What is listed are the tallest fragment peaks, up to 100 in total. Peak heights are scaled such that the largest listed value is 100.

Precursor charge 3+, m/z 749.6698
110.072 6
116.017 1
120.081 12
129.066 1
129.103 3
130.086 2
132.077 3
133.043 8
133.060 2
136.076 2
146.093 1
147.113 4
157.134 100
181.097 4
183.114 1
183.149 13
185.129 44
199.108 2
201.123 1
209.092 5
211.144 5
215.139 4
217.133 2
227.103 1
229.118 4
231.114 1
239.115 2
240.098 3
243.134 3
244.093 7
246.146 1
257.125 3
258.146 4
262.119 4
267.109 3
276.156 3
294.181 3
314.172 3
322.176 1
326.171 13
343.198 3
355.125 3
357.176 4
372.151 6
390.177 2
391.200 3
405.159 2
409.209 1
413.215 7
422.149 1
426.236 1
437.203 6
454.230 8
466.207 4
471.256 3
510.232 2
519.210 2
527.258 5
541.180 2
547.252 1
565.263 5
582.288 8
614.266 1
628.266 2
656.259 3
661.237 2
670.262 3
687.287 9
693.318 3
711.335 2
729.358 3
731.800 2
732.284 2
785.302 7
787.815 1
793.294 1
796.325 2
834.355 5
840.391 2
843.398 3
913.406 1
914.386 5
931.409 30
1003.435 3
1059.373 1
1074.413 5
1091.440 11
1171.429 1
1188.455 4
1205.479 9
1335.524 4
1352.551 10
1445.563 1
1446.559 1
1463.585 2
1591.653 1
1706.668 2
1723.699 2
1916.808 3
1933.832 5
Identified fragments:
- y1, 147.113
- y2, 276.156
- y3, 413.215
- y4, 527.258
- y5, 687.287
- y6, 834.355
- y7, 931.409
- y7++, 466.207
- y8, 1091.440
- y9, 1205.479
- y10, 1352.551
- y13, 1723.699
- y15, 1933.832
- b2, 185.129
- b3, 314.172
- y1-H2O, 129.103
- y1-NH3, 130.086
- y2-H2O, 258.146
- y4-NH3, 510.232
- y5-NH3, 670.262
- y7-H2O, 913.406
- y7-NH3, 914.386
- y8-NH3, 1074.413
- y9-NH3, 1188.455
- y10-NH3, 1335.524
- y11-NH3, 1463.585
- y11-H2O++, 731.800
- y12-NH3, 1591.653
- y12-NH3++, 796.325
- y13-NH3, 1706.668
- y15-NH3, 1916.808
- a2, 157.134
- int(PL-CO), 183.149
- int(EP-CO), 199.108
- int(LD-CO), 201.123
- int(EP-H2O), 209.092
- int(PL), 211.144
- int(IE-CO), 215.139
- int(EP), 227.103
- int(LD), 229.118
- int(HE-CO), 239.115
- int(IE), 243.134
- int(DQ), 244.093
- int(QQ), 257.125
- int(FN), 262.119
- int(HE), 267.109
- int(PLD), 326.171
- int(LDQ), 357.176
- int(DQQ), 372.151
- int(QFN), 390.177
- int(C[Carbamidomethyl]PF), 405.159
- int(FNC[Carbamidomethyl]), 422.149
- int(PLDQ), 454.230
- int(C[Carbamidomethyl]NHE), 541.180
- int(PLDQQ), 582.288
- int(PFC[Carbamidomethyl]NH), 656.259
- int(PLDQQF), 729.358
- int(PFC[Carbamidomethyl]NHE), 785.302
- Imm-H, 110.072
- Imm-F, 120.081
- Imm-C(cam), 133.043
Sequence: AIEPLDQQFNC[Carbamidomethyl]PFC[Carbamidomethyl]NHEK (99%)
Modifications: carbamidomethylation on C11 and carbamidomethylation on C14; Molecular formula: C97H143N27O31S2; Precursor error: -0.4 ppm; Matched intensity: 84%; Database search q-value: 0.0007; Precursor neutral mass: 2245.988 Da

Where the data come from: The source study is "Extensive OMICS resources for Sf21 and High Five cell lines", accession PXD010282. The study's record names Spodoptera frugiperda and Trichoplusia ni. Sample conditions: strain: Sf21; material: cells; extract: tryptic peptides, high pH reversed-phase prefractionated; method: MaxQuant Andromeda peak list, HCD FTMS. Proteins were cut into peptides with trypsin. These are deconvoluted peaks, so an ion of higher charge, the precursor included, can appear at its 1+ m/z.